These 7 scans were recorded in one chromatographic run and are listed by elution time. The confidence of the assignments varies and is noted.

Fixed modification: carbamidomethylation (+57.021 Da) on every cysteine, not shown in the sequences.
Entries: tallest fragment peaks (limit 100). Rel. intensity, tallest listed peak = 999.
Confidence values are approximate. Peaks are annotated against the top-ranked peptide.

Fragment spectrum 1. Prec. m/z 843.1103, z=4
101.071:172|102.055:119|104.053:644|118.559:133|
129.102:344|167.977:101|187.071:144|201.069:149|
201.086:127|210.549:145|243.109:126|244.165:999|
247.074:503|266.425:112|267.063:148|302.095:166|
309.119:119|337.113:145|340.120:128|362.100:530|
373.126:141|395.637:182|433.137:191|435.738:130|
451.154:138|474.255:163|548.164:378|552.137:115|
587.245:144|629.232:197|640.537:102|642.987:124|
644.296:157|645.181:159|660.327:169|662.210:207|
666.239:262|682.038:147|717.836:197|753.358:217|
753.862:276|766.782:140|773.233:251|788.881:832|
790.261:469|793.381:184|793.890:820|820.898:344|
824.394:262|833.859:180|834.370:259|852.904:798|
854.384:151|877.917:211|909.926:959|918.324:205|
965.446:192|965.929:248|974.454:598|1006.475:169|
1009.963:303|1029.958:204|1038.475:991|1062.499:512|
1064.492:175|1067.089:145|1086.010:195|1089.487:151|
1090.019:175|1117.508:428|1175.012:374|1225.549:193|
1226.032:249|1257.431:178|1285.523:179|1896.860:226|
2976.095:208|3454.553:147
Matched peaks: [(244.165, "y2"), (474.255, "y4"), (965.446, "y8"), (1062.499, "y9"), (660.327, "y11++"), (717.836, "y12++"), (753.358, "y13++"), (788.881, "y14++"), (824.394, "y15++"), (852.904, "y16++"), (909.926, "y17++"), (974.454, "y18++"), (1009.963, "y19++"), (1038.475, "y20++"), (1117.508, "y22++"), (1175.012, "y23++"), (1225.549, "y24++"), (247.074, "b2"), (362.100, "b3"), (433.137, "b4"), (548.164, "b5"), (662.210, "b6"), (790.261, "b7"), (918.324, "b8"), (129.102, "y1-H2O"), (965.929, "y18-NH3++"), (1006.475, "y20-CH4SO++"), (1029.958, "y20-NH3++"), (645.181, "b6-NH3"), (773.233, "b7-NH3"), (187.071, "int. DA"), (201.086, "int. AE"), (243.109, "int. NQ"), (302.095, "int. DDA"), (101.071, "Q immonium"), (102.055, "E immonium"), (104.053, "M immonium"), (753.862, "y13++ M+1")]
Putative IDs:
1) MDDADNQQTDGTGAENGAAADEKPSKM[Oxidation]ETEPK with an M+2 precursor, probability 0.98
Elemental formula: C132H211N39O60S2
Share of listed intensity explained: 65%
Precursor neutral mass: 3368.412 Da (M+2 peak)

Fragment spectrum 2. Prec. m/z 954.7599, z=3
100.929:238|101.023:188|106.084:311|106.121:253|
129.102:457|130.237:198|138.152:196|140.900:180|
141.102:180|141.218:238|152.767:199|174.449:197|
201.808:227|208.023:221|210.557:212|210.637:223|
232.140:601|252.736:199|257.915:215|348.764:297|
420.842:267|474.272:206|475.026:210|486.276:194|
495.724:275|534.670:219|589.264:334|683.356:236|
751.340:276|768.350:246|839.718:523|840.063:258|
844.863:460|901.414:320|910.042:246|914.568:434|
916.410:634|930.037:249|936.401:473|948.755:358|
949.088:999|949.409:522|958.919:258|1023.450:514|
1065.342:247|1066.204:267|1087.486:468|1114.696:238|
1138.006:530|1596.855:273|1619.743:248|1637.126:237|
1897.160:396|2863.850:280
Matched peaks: [(232.140, "y2"), (589.264, "y6"), (844.863, "y16++"), (901.414, "y17++"), (958.919, "y18++"), (1023.450, "y19++"), (1087.486, "y20++"), (1138.006, "y21++"), (839.718, "y23+++"), (916.410, "y25+++"), (751.340, "b13++"), (948.755, "prec-H2O+++"), (949.088, "prec-NH3+++")]
Putative IDs:
1) DTENQTKEDLPETASVDREDGQGN[Deamidated]GR, probability 0.90
Elemental formula: C112H180N36O52
Share of listed intensity explained: 37%
Precursor neutral mass: 2861.258 Da

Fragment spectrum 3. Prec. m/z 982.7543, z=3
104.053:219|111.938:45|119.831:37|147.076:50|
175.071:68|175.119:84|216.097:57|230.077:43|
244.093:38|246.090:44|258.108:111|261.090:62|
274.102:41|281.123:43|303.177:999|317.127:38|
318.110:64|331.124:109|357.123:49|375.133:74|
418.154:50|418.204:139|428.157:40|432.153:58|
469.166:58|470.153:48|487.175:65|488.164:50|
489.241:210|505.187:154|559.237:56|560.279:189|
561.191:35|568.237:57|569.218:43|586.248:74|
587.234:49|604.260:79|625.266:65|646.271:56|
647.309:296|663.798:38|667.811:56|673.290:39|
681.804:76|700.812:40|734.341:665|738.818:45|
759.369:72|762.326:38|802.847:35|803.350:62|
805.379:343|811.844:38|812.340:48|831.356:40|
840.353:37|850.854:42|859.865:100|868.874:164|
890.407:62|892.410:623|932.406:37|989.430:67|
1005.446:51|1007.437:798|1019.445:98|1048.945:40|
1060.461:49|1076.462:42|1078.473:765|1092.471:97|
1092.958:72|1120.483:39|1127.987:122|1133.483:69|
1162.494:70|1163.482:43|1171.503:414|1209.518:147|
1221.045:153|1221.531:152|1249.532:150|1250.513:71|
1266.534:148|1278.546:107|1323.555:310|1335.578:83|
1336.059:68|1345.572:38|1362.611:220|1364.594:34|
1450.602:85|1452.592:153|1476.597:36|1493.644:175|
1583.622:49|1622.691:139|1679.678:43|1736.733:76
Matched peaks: [(175.119, "y1"), (303.177, "y2"), (418.204, "y3"), (489.241, "y4"), (560.279, "y5"), (647.309, "y6"), (734.341, "y7"), (805.379, "y8"), (892.410, "y9"), (1007.437, "y10"), (1078.473, "y11"), (1209.518, "y12"), (1266.534, "y13"), (1323.555, "y14"), (1452.592, "y15"), (1048.945, "y20++"), (1092.471, "y21++"), (1127.987, "y22++"), (1171.503, "y23++"), (1221.045, "y24++"), (1278.546, "y25++"), (1335.578, "y26++"), (175.071, "b2"), (505.187, "b5"), (604.260, "b6"), (762.326, "b8"), (1005.446, "b10"), (1120.483, "b11"), (1249.532, "b12"), (625.266, "b12++"), (1362.611, "b13"), (681.804, "b13++"), (1493.644, "b14"), (1622.691, "b15"), (811.844, "b15++"), (840.353, "b16++"), (1736.733, "b17"), (868.874, "b17++"), (989.430, "y10-H2O"), (1060.461, "y11-H2O"), (1162.494, "y23-H2O++"), (258.108, "b3-H2O"), (487.175, "b5-H2O"), (488.164, "b5-NH3"), (586.248, "b6-H2O"), (587.234, "b6-NH3"), (1345.572, "b13-NH3"), (738.818, "b14-NH3++"), (802.847, "b15-H2O++"), (859.865, "b17-H2O++"), (147.076, "a2"), (1221.531, "a12"), (216.097, "int. TN"), (230.077, "int. ND"), (244.093, "int. DQ"), (246.090, "int. GGM"), (261.090, "int. ME"), (274.102, "int. ADS"), (317.127, "int. GGMA"), (318.110, "int. MEG"), (331.124, "int. TND"), (375.133, "int. MEGG"), (418.154, "int. STND"), (104.053, "M immonium"), (803.350, "b15-H2O++ M+1"), (812.340, "b15++ M+1")]
Putative IDs:
1) SSTNDVSASRDELMEGGMADSASSAADQR with an M+1 precursor, probability 0.99
Elemental formula: C112H185N37O52S2
Share of listed intensity explained: 85%
Precursor neutral mass: 2945.241 Da (M+1 peak)

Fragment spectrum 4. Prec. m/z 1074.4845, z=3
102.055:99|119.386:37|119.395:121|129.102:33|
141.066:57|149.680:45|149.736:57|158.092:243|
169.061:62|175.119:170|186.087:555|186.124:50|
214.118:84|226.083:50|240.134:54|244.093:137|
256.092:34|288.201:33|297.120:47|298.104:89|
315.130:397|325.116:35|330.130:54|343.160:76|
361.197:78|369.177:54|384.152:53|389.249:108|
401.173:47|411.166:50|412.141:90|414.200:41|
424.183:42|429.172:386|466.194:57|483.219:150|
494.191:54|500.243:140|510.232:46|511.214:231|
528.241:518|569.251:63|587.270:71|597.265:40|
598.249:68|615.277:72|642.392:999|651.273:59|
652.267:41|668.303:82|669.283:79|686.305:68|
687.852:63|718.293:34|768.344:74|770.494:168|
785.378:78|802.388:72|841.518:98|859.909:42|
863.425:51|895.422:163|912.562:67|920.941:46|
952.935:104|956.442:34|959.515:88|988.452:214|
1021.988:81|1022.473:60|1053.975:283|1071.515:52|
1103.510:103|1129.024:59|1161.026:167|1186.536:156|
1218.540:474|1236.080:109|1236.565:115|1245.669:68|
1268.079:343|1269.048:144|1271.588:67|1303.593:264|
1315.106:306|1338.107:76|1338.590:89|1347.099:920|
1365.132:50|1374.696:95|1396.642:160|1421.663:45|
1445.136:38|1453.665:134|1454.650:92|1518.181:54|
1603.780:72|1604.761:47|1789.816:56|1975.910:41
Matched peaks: [(175.119, "y1"), (288.201, "y2"), (389.249, "y3"), (642.392, "y6"), (770.494, "y7"), (841.518, "y8"), (912.562, "y9"), (1245.669, "y12"), (1374.696, "y13"), (687.852, "y13++"), (1603.780, "y15"), (802.388, "y15++"), (859.909, "y16++"), (1789.816, "y17"), (895.422, "y17++"), (952.935, "y18++"), (1975.910, "y19"), (988.452, "y19++"), (1053.975, "y20++"), (1103.510, "y21++"), (1161.026, "y22++"), (1218.540, "y23++"), (1268.079, "y24++"), (1303.593, "y25++"), (1347.099, "y26++"), (1396.642, "y27++"), (1453.665, "y28++"), (1518.181, "y29++"), (186.087, "b2"), (315.130, "b3"), (429.172, "b4"), (528.241, "b5"), (615.277, "b6"), (686.305, "b7"), (785.378, "b8"), (186.124, "y3-H2O++"), (863.425, "y17-CH4SO++"), (920.941, "y18-CH4SO++"), (1071.515, "y21-CH4SO++"), (1129.024, "y22-CH4SO++"), (1186.536, "y23-CH4SO++"), (1271.588, "y25-CH4SO++"), (1315.106, "y26-CH4SO++"), (1338.107, "y26-H2O++"), (1338.590, "y26-NH3++"), (1421.663, "y28-CH4SO++"), (1445.136, "y28-NH3++"), (169.061, "b2-NH3"), (297.120, "b3-H2O"), (298.104, "b3-NH3"), (411.166, "b4-H2O"), (412.141, "b4-NH3"), (510.232, "b5-H2O"), (511.214, "b5-NH3"), (597.265, "b6-H2O"), (598.249, "b6-NH3"), (668.303, "b7-H2O"), (669.283, "b7-NH3"), (768.344, "b8-NH3"), (158.092, "a2"), (500.243, "a5"), (214.118, "int. NV"), (226.083, "int. EN-H2O"), (244.093, "int. EN"), (330.130, "int. VDD"), (343.160, "int. ENV"), (414.200, "int. AENV"), (102.055, "E immonium")]
Putative IDs:
1) NAENVSAVDDVMADADNDEGM[Oxidation]EAAKPGVTIR with an M+1 precursor, probability 0.99
Elemental formula: C129H210N38O54S2
Share of listed intensity explained: 83%
Precursor neutral mass: 3220.432 Da (M+1 peak)

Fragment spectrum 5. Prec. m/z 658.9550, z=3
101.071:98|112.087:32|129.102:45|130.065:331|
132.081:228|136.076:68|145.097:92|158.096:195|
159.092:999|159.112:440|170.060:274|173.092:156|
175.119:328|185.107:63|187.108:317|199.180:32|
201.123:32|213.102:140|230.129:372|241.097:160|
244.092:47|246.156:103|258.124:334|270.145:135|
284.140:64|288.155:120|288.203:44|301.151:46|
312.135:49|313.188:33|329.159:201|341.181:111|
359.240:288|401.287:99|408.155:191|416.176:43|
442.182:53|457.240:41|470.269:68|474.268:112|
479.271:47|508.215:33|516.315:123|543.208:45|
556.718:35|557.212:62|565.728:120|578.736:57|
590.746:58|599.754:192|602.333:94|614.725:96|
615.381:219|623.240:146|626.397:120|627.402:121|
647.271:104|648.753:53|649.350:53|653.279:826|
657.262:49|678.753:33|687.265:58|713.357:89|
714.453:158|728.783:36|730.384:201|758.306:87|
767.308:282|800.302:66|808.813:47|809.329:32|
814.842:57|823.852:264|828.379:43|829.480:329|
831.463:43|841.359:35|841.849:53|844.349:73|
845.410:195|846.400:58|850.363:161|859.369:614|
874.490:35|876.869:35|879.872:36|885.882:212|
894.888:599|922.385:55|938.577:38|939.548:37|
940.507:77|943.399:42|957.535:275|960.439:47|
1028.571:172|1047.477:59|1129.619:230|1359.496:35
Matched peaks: [(175.119, "y1"), (246.156, "y2"), (359.240, "y3"), (474.268, "y4"), (730.384, "y6"), (845.410, "y7"), (543.208, "y9++"), (599.754, "y10++"), (657.262, "y11++"), (767.308, "y13++"), (823.852, "y14++"), (859.369, "y15++"), (894.888, "y16++"), (258.124, "b2"), (329.159, "b3"), (457.240, "y4-NH3"), (713.357, "y6-NH3"), (828.379, "y7-NH3"), (590.746, "y10-H2O++"), (648.753, "y11-NH3++"), (758.306, "y13-H2O++"), (814.842, "y14-H2O++"), (850.363, "y15-H2O++"), (885.882, "y16-H2O++"), (230.129, "a2"), (653.279, "prec-NH3+++"), (201.123, "int. IS"), (244.092, "int. DQ"), (313.188, "int. AALG"), (101.071, "Q immonium"), (112.087, "R-NH3 immonium"), (136.076, "Y immonium"), (159.092, "W immonium")]
Putative IDs:
1) WAALGYDISDDQQDIAR and a calcium ion in place of two protons (+37.947 Da), position not fixed by the fragments, probability 0.90
Precursor neutral mass: 1973.843 Da

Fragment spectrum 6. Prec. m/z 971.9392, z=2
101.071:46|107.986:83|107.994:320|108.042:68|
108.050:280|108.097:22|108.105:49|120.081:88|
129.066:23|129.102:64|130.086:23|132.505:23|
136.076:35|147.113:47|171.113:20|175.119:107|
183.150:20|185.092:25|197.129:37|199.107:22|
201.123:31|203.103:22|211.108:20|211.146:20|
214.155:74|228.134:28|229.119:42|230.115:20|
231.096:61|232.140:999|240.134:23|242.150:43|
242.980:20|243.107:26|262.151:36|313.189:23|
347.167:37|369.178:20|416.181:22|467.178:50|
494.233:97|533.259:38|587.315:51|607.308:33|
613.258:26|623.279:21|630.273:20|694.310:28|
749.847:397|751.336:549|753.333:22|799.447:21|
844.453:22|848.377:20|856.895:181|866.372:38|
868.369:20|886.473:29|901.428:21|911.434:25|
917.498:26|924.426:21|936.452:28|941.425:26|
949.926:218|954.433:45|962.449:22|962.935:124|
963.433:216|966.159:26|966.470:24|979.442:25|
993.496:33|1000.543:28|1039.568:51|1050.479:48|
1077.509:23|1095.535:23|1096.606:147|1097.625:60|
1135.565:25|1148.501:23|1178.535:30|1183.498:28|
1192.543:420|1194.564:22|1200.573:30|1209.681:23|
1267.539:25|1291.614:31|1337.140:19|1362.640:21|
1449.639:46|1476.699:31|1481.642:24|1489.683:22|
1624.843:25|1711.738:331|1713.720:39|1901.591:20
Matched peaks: [(175.119, "y1"), (232.140, "y2"), (347.167, "y3"), (494.233, "y4"), (623.279, "y5"), (694.310, "y6"), (751.336, "y7"), (866.372, "y8"), (979.442, "y9"), (1050.479, "y10"), (1178.535, "y11"), (1291.614, "y12"), (1362.640, "y13"), (1476.699, "y14"), (856.895, "y16++"), (231.096, "b2"), (467.178, "b4"), (1077.509, "b10"), (1192.543, "b11"), (1449.639, "b14"), (1711.738, "b16"), (848.377, "y16-NH3++"), (203.103, "a2"), (962.935, "prec-H2O++"), (963.433, "prec-NH3++"), (129.066, "int. GA"), (201.123, "int. EV-CO"), (211.108, "int. EV-H2O"), (214.155, "int. IQ-CO"), (229.119, "int. EV"), (242.150, "int. IQ"), (101.071, "Q immonium"), (120.081, "F immonium")]
Putative IDs:
1) TEVDNAIQALDGAEFDGR with a sodium ion in place of a proton (+21.982 Da); the site is not settled, probability 0.90
Precursor neutral mass: 1941.864 Da

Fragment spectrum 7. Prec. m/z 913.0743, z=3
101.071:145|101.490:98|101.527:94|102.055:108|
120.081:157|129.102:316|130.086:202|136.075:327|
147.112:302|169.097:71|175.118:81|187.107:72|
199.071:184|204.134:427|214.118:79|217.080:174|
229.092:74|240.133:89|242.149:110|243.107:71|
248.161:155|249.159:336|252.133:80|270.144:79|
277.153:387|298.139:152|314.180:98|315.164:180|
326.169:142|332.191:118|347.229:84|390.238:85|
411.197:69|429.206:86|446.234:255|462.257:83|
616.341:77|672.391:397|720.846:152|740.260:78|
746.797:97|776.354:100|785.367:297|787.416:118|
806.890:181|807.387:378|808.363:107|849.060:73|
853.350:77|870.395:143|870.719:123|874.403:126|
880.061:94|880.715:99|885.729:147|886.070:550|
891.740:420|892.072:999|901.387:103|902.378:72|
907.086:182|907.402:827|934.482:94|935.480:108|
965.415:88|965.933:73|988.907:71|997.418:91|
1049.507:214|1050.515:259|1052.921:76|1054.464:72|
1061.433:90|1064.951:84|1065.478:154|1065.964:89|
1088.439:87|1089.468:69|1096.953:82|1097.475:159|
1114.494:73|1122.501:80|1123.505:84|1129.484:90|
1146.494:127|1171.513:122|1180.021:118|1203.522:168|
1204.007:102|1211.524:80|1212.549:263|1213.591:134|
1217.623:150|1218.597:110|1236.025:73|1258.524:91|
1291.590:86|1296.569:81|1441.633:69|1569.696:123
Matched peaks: [(147.112, "y1"), (204.134, "y2"), (332.191, "y3"), (446.234, "y4"), (616.341, "y6"), (997.418, "y17++"), (1097.475, "y19++"), (1211.524, "y21++"), (217.080, "b2"), (129.102, "y1-H2O"), (130.086, "y1-NH3"), (187.107, "y2-NH3"), (314.180, "y3-H2O"), (315.164, "y3-NH3"), (429.206, "y4-NH3"), (988.907, "y17-NH3++"), (199.071, "b2-H2O"), (298.139, "b3-H2O"), (102.055, "a1"), (891.740, "prec-CH4SO+++"), (907.402, "prec-NH3+++"), (101.071, "Q immonium"), (120.081, "F immonium"), (136.075, "Y immonium"), (892.072, "prec-CH4SO+++ M+1")]
Putative IDs:
1) ESVNNSLNNLM[Oxidation]SYPFVEEAVNQGK + a calcium ion in place of two protons (+37.947 Da) (site open), probability 0.40
Precursor neutral mass: 2736.201 Da

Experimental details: Origin (species): Marchantia polymorpha. Conditions of this sample: run type: fraction series; material: thallus with rhizoids; pooled conditions: Tak-1, Tak-2, Mpfer-1, Mpmri-1; extract: strong cation exchange fractionation; fraction: SCX fraction 5. The digest was prepared with trypsin. MS instrument: Q Exactive Plus | fragmentation: HCD.